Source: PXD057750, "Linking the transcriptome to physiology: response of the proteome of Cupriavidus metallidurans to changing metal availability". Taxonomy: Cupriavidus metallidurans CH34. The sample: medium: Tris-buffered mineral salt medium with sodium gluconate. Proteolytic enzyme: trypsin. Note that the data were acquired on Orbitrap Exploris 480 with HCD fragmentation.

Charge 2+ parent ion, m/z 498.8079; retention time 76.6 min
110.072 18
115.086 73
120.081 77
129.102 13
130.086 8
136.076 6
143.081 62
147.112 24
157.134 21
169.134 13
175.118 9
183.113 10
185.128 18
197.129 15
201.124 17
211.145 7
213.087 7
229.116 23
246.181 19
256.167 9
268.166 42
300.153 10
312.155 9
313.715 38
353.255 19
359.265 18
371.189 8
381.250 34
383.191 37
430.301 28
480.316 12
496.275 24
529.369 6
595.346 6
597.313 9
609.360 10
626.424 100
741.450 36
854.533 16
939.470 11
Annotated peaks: 147.112: y1 +K; 246.181: y2 +V; 359.265: y3 +I; 430.301: y4 +A; 529.369: y5 +V; 626.424: y6 +P; 313.715: y6++; 741.450: y7 +D; 854.533: y8 +L; 143.081: b2 +AA; 256.167: b3 +L; 371.189: b4 +D; 129.102: y1-H2O; 130.086: y1-NH3; 115.086: a2; 157.134: internal-AL-CO; 169.134: internal-PV-CO; 185.128: internal-AL; 197.129: internal-PV; 201.124: internal-LD-CO; 213.087: internal-DP; 229.116: internal-LD; 268.166: internal-PVA; 300.153: internal-ALD; 312.155: internal-DPV; 381.250: internal-PVAI; 383.191: internal-DPVA; 480.316: internal-PVAIV
Candidate sequences:
  AALDPVAIVK - 99%
Modifications: none; Elemental formula: C46H81N11O13; Calculated mass: 995.6015 Da; Intensity explained: 78%; Backbone bonds with an ion: 8 of 9; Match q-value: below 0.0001; Species: Cupriavidus metallidurans; Precursor neutral mass: 995.601 Da; Order taken from the database: none